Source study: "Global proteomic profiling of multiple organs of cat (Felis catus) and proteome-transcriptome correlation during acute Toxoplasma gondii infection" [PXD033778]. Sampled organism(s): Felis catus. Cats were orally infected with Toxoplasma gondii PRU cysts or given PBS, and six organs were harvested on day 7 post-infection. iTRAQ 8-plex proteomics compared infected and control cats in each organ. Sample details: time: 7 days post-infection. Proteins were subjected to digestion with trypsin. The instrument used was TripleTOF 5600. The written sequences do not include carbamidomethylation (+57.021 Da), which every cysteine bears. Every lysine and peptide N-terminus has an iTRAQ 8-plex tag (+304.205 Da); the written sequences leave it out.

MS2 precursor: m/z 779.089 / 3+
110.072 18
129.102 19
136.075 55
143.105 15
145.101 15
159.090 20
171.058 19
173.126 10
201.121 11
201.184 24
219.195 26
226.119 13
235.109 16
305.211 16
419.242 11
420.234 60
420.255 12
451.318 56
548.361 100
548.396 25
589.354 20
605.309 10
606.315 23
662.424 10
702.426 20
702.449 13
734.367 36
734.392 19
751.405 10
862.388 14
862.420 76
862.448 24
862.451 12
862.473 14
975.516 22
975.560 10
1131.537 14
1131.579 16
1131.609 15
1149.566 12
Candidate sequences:
#1 DWQQISSLYTFNPK (very strong, 99%)
Chemical formula: C94[13C]14H163N25[15N]2O30 | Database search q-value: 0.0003 | Taxon: Felis catus | Residues whose order the peaks leave open: L8-F11
Assigned peaks:
110.072 18 ?
129.102 19 ?
136.075 55 immonium Y
143.105 15 ?
145.101 15 ?
159.090 20 immonium W
171.058 19 ?
173.126 10 int(IS-CO)
201.121 11 int(IS)
201.184 24 ?
219.195 26 ?
226.119 13 ?
235.109 16 ?
305.211 16 cleaved tag
419.242 11 ?
420.234 60 b1
420.255 12 ?
451.318 56 y1
548.361 100 y2
548.396 25 ?
589.354 20 ?
605.309 10 ?
606.315 23 b2
662.424 10 y3
702.426 20 ?
702.449 13 ?
734.367 36 b3
734.392 19 ?
751.405 10 ?
862.388 14 ?
862.420 76 ?
862.448 24 b4
862.451 12 ?
862.473 14 ?
975.516 22 b5
975.560 10 ?
1131.537 14 ?
1131.579 16 b7-H2O
1131.609 15 ?
1149.566 12 b7